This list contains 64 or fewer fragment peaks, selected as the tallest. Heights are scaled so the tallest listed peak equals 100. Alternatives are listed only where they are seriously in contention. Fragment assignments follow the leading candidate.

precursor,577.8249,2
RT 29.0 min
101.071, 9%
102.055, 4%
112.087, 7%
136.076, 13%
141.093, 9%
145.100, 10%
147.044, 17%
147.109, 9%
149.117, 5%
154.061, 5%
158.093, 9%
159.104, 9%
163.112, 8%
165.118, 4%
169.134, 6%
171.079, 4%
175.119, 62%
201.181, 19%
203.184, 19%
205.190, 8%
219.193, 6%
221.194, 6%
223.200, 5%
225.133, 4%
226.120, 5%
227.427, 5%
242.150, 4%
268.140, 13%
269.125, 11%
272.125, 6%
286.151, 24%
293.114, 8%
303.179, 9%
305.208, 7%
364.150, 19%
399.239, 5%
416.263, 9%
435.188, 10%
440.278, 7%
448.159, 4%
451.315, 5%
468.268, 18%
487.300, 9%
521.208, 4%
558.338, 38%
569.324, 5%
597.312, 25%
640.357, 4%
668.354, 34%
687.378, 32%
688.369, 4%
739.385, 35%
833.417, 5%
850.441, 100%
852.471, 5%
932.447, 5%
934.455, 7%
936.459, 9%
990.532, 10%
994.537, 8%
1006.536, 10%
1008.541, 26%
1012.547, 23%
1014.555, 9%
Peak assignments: 175.119 = y1 +R; 303.179 = y2 +Q; 416.263 = y3 +I; 487.300 = y4 +A; 558.338 = y5 +A; 687.378 = y6 +E; 468.268 = b1 +[iTRAQ8plex]-Y; 597.312 = b2 +E; 668.354 = b3 +A; 739.385 = b4 +A; 852.471 = b5 +I; 158.093 = y1-17; 286.151 = y2-17; 399.239 = y3-17; 440.278 = a1; 640.357 = a3; 569.324 = p-17^2; 242.150 = internal-IQ; 272.125 = internal-EAA; 101.071 = Imm-Q; 102.055 = Imm-E; 112.087 = Imm-R-17; 136.076 = Imm-Y
Candidates:
1. [iTRAQ8plex]-YEAAIQR: high, 99%
Modified residues: an iTRAQ 8-plex tag on the N-terminus
Chemical formula: C44[13C]7H83N14[15N]O15
Precursor error: -4.0 ppm
Share of listed intensity explained: 45%
Cleavages seen: 6 of 6
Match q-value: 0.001
Neutral mass: 1153.635 Da
Stretches of unproven order: none

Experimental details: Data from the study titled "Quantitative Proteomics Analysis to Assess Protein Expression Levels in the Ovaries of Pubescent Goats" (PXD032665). The specimen is from Capra hircus. The protease used was trypsin. Spectra were acquired on Q Exactive HF.